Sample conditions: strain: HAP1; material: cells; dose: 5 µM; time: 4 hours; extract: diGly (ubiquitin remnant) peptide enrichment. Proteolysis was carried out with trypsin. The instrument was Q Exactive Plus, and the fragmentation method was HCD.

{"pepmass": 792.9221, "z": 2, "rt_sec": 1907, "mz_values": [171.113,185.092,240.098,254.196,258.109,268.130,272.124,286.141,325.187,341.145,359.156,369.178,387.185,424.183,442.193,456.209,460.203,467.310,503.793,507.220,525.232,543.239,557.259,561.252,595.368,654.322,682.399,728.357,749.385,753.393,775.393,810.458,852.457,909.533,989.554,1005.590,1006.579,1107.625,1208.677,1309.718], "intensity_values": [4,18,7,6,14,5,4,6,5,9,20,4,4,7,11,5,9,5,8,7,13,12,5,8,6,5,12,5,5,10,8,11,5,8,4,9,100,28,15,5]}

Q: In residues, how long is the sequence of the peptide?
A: 16 residues long.

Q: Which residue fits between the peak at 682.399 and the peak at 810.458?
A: Peak-to-peak difference 128.059; matches glutamine (Q), residue mass 128.059.

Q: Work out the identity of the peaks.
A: y10 1006.579, y11 1107.625, b4-H2O 359.156, y12 1208.677, b3-H2O 258.109, y7 682.399, y8 810.458, b5-H2O 460.203, b6-H2O 561.252, y10²⁺ 503.793, b8 775.393, y9 909.533, y2 254.196, y6 595.368, internal PVQ 325.187, y13 1309.718, y4 467.310, y10-NH3 989.554

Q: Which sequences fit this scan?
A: SSTTTTPVQSGANVVK(+8.01)
Match probability: 0.99
Next best: nothing close

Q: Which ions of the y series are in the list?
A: y2, y4, y6, y7, y8, y9, y10, y11, y12 and y13.

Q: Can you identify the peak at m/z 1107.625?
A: Peak m/z 1107.625 -> y11: the last 11 residues (TPVQSGANVVK), charge 1+.

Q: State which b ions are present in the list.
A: b8.